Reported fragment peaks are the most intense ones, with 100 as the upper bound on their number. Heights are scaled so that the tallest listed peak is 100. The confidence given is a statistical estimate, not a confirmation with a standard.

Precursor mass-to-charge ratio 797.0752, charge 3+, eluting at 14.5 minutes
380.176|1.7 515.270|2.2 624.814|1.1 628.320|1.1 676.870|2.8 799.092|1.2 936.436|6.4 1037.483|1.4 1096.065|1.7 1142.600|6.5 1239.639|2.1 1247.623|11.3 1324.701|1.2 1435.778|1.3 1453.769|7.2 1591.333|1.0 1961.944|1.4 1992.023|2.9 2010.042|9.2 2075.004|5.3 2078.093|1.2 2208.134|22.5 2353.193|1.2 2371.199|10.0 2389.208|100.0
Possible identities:
#1 GEKLSPKSDISPLTPRESSPTY | fairly confident
Mods: none
Formula: C104H169N27O37
Calculated mass: 2388.2173 Da
Precursor mass error: -5.6 ppm
Protein match: Microtubule-associated protein 1B (Map1b, P15205)
Precursor neutral mass: 2388.204 Da
Fragment matches: 380.176 is y(3); 515.270 is b(5); 628.320 is int(PKSDIS); 676.870 is b(13)++; 936.436 is y(8); 1037.483 is y(9); 1096.065 is b(21)-NH3++; 1142.600 is b(11); 1239.639 is b(12); 1247.623 is y(11); 1435.778 is b(14)-H2O; 1453.769 is b(14); 1961.944 is y(18); 1992.023 is b(19)-H2O; 2010.042 is b(19); 2075.004 is y(19); 2208.134 is b(21); 2389.208 is p

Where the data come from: The sample derives from Rattus norvegicus. Fast-scan cyclic voltammetry at carbon microelectrodes was used to co-detect dopamine and met-enkephalin release in rat striatal slices under electrical stimulation of varying parameters. Peptides released from slices were captured on C18 microbeads and analysed by mass spectrometry to validate the enkephalin signals. Sample conditions: material: striatal slice releasate; extract: C18 microbead capture. Which protease was used? None; the peptides were measured undigested. Data were collected on timsTOF Pro 2.